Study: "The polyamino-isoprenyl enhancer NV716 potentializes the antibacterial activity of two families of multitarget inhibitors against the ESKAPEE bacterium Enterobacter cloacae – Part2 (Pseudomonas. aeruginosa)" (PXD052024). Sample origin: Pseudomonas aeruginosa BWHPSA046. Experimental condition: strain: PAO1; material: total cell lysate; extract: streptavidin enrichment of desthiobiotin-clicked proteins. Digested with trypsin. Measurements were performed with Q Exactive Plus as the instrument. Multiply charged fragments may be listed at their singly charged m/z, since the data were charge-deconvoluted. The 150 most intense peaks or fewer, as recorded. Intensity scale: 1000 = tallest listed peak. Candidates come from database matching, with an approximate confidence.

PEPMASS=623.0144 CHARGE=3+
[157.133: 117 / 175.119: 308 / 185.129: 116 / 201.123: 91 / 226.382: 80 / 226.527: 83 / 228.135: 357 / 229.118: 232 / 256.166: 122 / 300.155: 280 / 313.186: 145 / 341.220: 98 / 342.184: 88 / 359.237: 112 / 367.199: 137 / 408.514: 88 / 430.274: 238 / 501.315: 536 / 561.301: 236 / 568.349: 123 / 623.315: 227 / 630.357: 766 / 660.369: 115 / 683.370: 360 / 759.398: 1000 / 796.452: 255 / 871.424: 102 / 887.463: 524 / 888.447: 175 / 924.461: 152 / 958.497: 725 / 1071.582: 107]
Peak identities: {"175.12": "y1", "359.24": "y3", "430.27": "y4", "501.32": "y5", "630.36": "y6", "759.40": "y7", "887.46": "y8", "958.50": "y9", "1071.58": "y10", "229.12": "b2", "300.16": "b3", "683.37": "b7", "796.45": "b8", "201.12": "a2", "157.13": "AL-CO internal", "185.13": "AL internal", "256.17": "AAI internal", "313.19": "ALQ internal"}
Candidate: LDALQAAILAQEEAAALR 99%
Modifications: none; Elemental formula: C81H139N23O27; Calculated mass: 1866.0211 Da; Intensity explained: 75%; Bonds covered: 12 of 17; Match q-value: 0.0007; Protein: AMB antimetabolite synthetase AmbE (ambE, Q9I1H3); Position in protein: 315-332; Order taken from the database: L1-D2, L4-A7, A16-L17